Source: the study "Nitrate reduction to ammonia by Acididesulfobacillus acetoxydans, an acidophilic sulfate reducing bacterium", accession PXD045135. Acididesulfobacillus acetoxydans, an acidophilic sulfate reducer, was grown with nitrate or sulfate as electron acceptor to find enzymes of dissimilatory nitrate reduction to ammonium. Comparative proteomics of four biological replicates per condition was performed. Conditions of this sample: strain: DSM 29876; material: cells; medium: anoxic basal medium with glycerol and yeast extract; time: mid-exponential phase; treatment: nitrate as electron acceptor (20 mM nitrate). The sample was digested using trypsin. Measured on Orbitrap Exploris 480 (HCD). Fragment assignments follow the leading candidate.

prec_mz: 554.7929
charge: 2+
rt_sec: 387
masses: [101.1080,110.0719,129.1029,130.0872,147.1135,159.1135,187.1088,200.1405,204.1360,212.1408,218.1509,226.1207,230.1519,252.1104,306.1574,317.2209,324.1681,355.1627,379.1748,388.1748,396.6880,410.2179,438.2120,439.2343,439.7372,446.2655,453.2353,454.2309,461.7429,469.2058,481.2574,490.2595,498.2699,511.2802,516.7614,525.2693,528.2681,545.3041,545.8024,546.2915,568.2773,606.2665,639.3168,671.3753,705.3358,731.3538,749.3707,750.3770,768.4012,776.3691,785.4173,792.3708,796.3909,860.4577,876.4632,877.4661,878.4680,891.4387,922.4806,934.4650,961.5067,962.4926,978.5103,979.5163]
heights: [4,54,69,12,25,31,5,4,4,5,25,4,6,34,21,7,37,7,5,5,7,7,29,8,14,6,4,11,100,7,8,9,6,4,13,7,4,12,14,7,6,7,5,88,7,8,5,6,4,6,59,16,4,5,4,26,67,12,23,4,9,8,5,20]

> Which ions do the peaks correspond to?
147.1135 = y1 | 218.1509 = y2 | 317.2209 = y3 | 446.2655 = y4 | 671.3753 = y6 | 785.4173 = y7 | 922.4806 = y8 | 461.7429 = y8(2+) | 511.2802 = y9(2+) | 187.1088 = b2 | 324.1681 = b3 | 438.2120 = b4 | 792.3708 = b7 | 396.6880 = b7(2+) | 891.4387 = b8 | 129.1029 = y1-18 | 130.0872 = y1-17 | 200.1405 = y2-18 | 306.1574 = b3-18 | 388.1748 = b7-17(2+) | 159.1135 = a2 | 410.2179 = a4 | 226.1207 = int PQ | 252.1104 = int HN | 355.1627 = int PQE | 454.2309 = int PQEV | 469.2058 = int NPQE | 525.2693 = int PQEVA | 101.1080 = Imm-K | 110.0719 = Imm-H

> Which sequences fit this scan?
1. SVHNPQEVAK (firm, 99%)

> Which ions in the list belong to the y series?
y1, y2, y3, y4, y6, y7, y8 and y9.